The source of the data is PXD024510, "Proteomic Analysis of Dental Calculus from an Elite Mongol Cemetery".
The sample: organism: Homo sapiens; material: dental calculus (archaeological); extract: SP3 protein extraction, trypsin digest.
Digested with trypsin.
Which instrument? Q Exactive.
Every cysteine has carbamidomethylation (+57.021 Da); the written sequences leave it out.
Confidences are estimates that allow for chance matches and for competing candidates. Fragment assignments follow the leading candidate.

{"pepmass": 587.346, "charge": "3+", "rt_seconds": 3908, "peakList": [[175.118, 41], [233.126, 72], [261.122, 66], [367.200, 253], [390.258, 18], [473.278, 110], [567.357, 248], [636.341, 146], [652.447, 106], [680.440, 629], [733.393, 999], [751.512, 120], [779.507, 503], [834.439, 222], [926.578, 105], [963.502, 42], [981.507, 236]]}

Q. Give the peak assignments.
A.
175.118 → y1
233.126 → internal-PY-CO
261.122 → internal-PY
367.200 → y6²⁺
390.258 → b7²⁺
473.278 → y4
567.357 → b5
636.341 → y5
652.447 → a6
680.440 → b6
733.393 → y6
751.512 → a7
779.507 → b7
834.439 → y7
926.578 → b8
963.502 → y8-H2O
981.507 → y8

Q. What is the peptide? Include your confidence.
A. SRLPLLVFTPYQAVR, firm

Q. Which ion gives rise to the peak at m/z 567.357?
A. The ion b5 gives the peak at m/z 567.357; it corresponds to the first 5 residues (SRLPL), charge 1+.

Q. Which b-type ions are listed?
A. b5, b6, b7 and b8.

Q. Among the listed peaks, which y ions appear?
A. y1, y4, y5, y6, y7 and y8.

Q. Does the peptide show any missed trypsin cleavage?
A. Missed cleavage count: 1; located after R2.